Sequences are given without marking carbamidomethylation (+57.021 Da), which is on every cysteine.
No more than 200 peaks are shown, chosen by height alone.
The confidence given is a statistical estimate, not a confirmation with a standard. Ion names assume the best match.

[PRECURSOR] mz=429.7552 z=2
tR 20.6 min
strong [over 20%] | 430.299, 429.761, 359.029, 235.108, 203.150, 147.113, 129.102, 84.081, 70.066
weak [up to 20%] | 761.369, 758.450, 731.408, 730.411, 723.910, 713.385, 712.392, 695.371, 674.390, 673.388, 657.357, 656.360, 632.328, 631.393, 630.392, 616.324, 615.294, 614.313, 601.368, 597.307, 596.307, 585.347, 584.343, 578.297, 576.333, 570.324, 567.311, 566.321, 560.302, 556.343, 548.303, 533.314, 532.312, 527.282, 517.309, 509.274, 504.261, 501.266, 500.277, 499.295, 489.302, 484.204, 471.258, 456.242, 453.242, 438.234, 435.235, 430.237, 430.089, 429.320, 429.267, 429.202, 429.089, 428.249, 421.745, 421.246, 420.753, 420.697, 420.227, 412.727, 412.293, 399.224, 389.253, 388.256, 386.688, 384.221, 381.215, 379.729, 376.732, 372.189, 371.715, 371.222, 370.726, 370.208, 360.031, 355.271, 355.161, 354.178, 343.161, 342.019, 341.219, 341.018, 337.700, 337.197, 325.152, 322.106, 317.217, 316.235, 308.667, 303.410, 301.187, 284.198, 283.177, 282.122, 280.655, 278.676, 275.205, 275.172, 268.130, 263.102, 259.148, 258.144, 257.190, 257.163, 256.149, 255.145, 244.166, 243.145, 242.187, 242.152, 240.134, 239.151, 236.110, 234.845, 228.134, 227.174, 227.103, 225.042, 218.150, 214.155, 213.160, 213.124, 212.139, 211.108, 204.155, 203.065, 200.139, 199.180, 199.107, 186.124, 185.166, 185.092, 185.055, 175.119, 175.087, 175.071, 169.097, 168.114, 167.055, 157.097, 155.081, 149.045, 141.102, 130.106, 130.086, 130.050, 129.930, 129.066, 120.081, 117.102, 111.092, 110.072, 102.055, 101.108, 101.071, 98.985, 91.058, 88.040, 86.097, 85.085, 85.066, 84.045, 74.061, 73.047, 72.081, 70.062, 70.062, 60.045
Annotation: 129.102 [y1-H2O] | 84.081 [imm(K-NH3)] | 70.066 [imm(P)] | 147.113 [y1] | 730.411 [y7] | 86.097 [imm(L/I)] | 421.246 [precursor-NH3(2+)] | 130.086 [y1-NH3] | 101.071 [imm(Q)] | 673.388 [y6] | 258.144 [y2-NH3] | 584.343 [b6] | 101.108 [a1] | 84.045 [imm(Q-NH3)] | 186.124 [b2] | 337.197 [y6(2+)] | 275.172 [y2] | 731.408 [y7 isotope] | 257.163 [y2-H2O] | 471.258 [b5] | 421.745 [precursor-NH3(2+) isotope] | 712.392 [b7] | 169.097 [b2-NH3] | 74.061 [imm(T)] | 713.385 [y7-NH3] | 388.256 [y3] | 489.302 [y4] | 85.085 [imm(K-NH3) isotope] | 556.343 [a6] | 60.045 [imm(S)] | 527.282 [PSTIQ internal] | 576.333 [y5] | 695.371 [b7-NH3] | 674.390 [y6 isotope] | 283.177 [b3] | 420.753 [precursor-H2O(2+)] | 453.242 [b5-H2O] | 567.311 [b6-NH3] | 168.114 [b2-H2O] | 399.224 [PSTI internal] | 585.347 [b6 isotope] | 337.700 [y6(2+) isotope] | 343.161 [GPST internal] | 656.360 [y6-NH3] | 259.148 [y2-NH3 isotope] | 370.208 [b4]
Potential peptides:
1. KGPSTIQK, probability 0.99
Elemental formula: C37H67N11O12
Explained intensity: 46%
Cleavages seen: 7 of 7
Source protein: Transcription elongation factor SPT6 (SUPT6H, Q7KZ85)
Residues the ladder does not order: none

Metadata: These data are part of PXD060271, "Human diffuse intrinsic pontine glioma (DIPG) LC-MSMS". Species: Homo sapiens. The sample: material: cells; extract: anti-Flag immunoprecipitation. Protease used: trypsin. The spectra come from Q Exactive HF, and fragmentation was by HCD.